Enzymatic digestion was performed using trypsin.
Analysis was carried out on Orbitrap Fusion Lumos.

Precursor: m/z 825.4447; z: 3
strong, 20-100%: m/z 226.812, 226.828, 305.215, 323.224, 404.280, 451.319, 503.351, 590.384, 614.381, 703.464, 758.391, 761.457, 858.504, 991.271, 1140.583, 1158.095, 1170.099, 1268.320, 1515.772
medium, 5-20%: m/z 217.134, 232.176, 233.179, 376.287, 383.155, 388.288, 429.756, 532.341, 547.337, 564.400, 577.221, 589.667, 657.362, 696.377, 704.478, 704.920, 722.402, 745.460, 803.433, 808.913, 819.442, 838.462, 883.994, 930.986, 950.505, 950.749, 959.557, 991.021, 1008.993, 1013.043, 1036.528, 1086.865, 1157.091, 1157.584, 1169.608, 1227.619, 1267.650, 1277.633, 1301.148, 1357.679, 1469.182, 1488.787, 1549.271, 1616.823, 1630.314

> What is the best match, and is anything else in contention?
[TMTpro]-NIRDSYIFSDTPFYK[TMTpro]
Confidence: 0.99

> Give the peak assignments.
305.215: cleaved tag
429.756: y4(2+)
451.319: y1
532.341: b2
614.381: y2
657.362: b8(2+)
758.391: b10(2+)
761.457: y3
808.913: b11(2+)
819.442: parent-18(3+)
858.504: y4
959.557: y5
1036.528: b6-17
1515.772: b10
1616.823: b11

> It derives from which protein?
PLD phosphodiesterase domain-containing protein (Bd1257, Q6MNJ6), residues 458 to 472.

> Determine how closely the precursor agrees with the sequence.
Since the calculated m/z is 825.4452, the error works out to -0.6 ppm.

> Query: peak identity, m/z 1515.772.
The peak at m/z 1515.772 belongs to b10, i.e. the first 10 residues (NIRDSYIFSD), charge 1+.